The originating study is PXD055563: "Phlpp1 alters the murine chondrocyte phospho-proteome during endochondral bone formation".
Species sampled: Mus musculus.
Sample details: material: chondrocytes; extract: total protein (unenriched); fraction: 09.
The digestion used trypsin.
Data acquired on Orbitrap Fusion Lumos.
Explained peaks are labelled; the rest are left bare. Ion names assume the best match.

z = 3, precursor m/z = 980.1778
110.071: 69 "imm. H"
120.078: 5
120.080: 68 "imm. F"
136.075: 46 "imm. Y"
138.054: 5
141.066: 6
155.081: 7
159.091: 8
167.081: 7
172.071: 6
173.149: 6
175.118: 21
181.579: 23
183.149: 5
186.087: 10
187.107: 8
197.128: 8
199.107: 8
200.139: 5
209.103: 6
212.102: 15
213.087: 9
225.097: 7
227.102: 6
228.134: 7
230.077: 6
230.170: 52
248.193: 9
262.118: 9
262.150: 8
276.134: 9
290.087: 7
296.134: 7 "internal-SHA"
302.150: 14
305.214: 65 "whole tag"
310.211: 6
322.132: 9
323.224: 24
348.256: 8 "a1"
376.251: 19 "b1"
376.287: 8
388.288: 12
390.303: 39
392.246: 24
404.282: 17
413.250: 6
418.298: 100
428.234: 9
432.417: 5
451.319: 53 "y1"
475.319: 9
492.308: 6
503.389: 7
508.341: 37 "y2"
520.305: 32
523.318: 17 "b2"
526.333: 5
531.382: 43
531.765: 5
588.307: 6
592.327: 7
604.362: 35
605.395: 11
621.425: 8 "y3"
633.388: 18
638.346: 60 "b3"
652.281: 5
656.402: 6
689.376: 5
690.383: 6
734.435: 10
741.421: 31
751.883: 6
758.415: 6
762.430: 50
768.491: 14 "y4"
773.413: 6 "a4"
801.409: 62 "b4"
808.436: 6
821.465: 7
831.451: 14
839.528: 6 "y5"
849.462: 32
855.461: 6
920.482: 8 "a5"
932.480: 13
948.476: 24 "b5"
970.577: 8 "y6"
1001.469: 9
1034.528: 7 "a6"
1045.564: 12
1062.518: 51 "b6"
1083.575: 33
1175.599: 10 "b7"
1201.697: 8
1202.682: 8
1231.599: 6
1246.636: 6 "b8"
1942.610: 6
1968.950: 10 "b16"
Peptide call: [+304.2071]-AFDYFNLAANAGNSHAMAFLGK[+304.2071] (prob. 99%)
Matched intensity: 39%
Source protein: Protein sel-1 homolog 1 (Sel1l, Q9Z2G6)